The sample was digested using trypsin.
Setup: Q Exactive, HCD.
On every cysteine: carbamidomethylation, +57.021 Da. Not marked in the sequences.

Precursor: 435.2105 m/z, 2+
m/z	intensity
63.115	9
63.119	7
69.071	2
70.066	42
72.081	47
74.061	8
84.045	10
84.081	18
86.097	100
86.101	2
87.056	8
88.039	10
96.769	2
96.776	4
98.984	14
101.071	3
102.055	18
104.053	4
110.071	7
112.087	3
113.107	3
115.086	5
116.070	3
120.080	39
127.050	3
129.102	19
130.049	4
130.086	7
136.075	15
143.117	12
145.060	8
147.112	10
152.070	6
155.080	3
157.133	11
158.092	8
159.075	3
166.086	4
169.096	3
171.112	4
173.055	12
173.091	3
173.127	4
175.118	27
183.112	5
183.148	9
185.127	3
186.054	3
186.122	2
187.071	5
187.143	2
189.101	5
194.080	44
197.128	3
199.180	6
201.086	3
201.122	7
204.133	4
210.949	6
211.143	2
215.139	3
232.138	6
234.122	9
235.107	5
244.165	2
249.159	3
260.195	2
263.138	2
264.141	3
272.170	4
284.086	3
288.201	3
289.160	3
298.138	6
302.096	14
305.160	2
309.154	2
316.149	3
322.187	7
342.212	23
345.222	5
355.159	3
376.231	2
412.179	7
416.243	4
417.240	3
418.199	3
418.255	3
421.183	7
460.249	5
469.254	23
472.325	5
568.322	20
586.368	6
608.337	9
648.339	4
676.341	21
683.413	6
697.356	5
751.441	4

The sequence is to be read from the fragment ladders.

The neutral mass calculated from the precursor m/z 435.2105 and charge 2+ is 868.406 Da.

Take water plus a proton (19.018) as the start and read the y series from the C-terminus:
y1 175.118: +156.100 = R
y2 322.187: +147.069 = F
y3 469.254: +147.067 = F
y4 568.322: +99.068 = V
The gap from the last y ion to the whole peptide (MH+) is 301.09, which corresponds to a gap, perhaps D + W

b series read N-terminus first; origin at a proton (1.007):
b2 173.055: +172.048 = a gap, perhaps D + G
b3 302.096: +129.041 = E

These singly charged ions give only part of the sequence: <172.048>EVFFR.

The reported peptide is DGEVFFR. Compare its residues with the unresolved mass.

The gap of 172.048 is DG, calculated 172.048.
The whole peptide comes to 868.408 Da, against 868.406 measured.

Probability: 0.99
Ions assigned:
72.08,V immonium
120.08,F immonium
175.12,y1
469.25,y3
568.32,y4
102.06,E immonium
302.10,b3
173.06,b2
88.04,a1
84.05,E-18 immonium
145.06,a2
158.09,y1-17
322.19,y2
112.09,R-17 immonium
284.09,b3-18
305.16,y2-17